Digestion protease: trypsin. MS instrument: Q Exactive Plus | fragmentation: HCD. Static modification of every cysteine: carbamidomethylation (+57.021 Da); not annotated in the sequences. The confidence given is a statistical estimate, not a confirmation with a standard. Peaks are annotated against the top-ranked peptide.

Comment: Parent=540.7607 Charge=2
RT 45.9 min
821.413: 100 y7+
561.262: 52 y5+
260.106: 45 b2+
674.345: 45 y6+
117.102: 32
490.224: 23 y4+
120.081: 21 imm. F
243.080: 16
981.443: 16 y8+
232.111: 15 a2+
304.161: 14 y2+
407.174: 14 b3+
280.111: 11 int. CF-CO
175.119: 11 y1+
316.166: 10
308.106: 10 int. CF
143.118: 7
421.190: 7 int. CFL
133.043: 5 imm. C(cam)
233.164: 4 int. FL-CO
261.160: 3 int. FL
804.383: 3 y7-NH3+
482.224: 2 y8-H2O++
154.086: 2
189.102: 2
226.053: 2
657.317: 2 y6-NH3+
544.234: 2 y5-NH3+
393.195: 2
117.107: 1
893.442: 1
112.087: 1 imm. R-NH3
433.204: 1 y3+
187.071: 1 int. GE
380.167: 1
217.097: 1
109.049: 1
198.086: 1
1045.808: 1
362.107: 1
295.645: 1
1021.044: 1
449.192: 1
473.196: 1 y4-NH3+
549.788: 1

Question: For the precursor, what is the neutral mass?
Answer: M = (m/z − 1.00728) × 2 = 1079.507 Da.

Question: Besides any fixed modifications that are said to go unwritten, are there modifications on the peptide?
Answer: No, there is none to report.

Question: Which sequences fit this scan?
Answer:
- VCFLAGEER (near certain)

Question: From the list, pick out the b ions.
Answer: b2 and b3.